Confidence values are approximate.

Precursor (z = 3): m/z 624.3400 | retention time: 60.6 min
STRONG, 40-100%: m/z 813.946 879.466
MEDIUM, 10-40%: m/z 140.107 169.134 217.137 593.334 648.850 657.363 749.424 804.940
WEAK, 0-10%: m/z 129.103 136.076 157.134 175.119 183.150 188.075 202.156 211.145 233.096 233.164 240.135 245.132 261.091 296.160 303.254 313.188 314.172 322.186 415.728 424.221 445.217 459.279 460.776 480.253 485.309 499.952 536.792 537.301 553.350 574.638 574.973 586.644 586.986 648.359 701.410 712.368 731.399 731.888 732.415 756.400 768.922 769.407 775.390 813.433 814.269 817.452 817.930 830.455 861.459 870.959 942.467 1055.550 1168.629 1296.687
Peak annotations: 175.119 is y1 +R, 459.279 is y3 +RQ, 701.410 is y5 +LE, 830.455 is y6 +E, 415.728 is y6^2, 480.253 is y7^2 +E, 536.792 is y8^2 +L, 593.334 is y9^2 +L, 657.363 is y10^2 +Q, 749.424 is y11^2 +K[Propionyl], 499.952 is y11^3, 813.946 is y12^2 +E, 879.466 is y13^2 +M, 586.644 is y13^3, 245.132 is b2 +IM, 942.467 is y7-NH3, 1055.550 is y8-NH3, 1168.629 is y9-NH3, 1296.687 is y10-NH3, 648.359 is y10-H2O^2, 648.850 is y10-NH3^2, 804.940 is y12-H2O^2, 870.959 is y13-NH3^2, 217.137 is a2, 233.096 is internal-ME-CO, 261.091 is internal-ME, 296.160 is internal-EK[Propionyl]-H2O, 313.188 is internal-K[Propionyl]Q, 314.172 is internal-EK[Propionyl]
Top candidate: IMEK[Propionyl]QLLEELERQR
Confidence: probable
Error: -0.0 ppm; Cleavages seen: 11 of 13; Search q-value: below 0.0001; Species: Homo sapiens; Measured neutral mass: 1869.998 Da; Stretches of unproven order: L10-E11, R12-Q13

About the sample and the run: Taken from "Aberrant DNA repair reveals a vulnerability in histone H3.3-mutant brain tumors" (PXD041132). Taxonomy: Homo sapiens. Sample details: strain: U2OS; material: cells (histone gel bands from total extract). Digestion of the proteins employed trypsin. Measured on Q Exactive HF (HCD).